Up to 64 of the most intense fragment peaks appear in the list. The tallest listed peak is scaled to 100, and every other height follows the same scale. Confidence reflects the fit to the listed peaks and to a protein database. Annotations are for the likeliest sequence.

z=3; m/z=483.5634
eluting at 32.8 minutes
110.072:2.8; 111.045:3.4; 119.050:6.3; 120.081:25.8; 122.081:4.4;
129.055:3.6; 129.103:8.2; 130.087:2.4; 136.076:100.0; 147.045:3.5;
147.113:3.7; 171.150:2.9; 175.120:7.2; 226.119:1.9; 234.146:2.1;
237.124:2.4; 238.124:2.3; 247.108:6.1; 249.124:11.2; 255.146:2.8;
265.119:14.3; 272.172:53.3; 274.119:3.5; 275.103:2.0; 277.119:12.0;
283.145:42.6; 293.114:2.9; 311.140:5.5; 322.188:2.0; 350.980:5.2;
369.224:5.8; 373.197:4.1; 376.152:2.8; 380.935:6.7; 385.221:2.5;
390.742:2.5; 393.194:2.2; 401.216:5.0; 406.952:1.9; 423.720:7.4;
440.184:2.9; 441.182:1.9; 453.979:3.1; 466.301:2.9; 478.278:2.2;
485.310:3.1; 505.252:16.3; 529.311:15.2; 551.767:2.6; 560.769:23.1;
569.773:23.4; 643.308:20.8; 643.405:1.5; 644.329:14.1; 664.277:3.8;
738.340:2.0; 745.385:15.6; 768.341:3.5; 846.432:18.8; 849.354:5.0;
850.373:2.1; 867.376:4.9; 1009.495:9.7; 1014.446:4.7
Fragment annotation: y1 = 175.120, y2 = 272.172, y3 = 401.216, y4 = 529.311, y6 = 745.385, y6^2 = 373.197, y7 = 846.432, y7^2 = 423.720, y8 = 1009.495, y8^2 = 505.252, y9^2 = 569.773, y10^2 = 643.308, b2 = 311.140, b3 = 440.184, y2-NH3 = 255.146, y9-H2O^2 = 560.769, a2 = 283.145, internal YT-CO = 237.124, internal YT-H2O = 247.108, internal FE-CO = 249.124, internal YT = 265.119, internal EY-H2O = 275.103, internal FE = 277.119, internal EY = 293.114, immonium F = 120.081, immonium Y = 136.076
Suggested sequence: YFEYTTDKEPR (prob. 99%)
Mods: none | Precursor error: +4.4 ppm | Share of listed intensity explained: 76% | Bond coverage: 9 of 10 | Observed mass: 1447.668 Da | Residues the ladder does not order: T6-D7

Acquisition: Organism: Homo sapiens. Ions fragmented via HCD.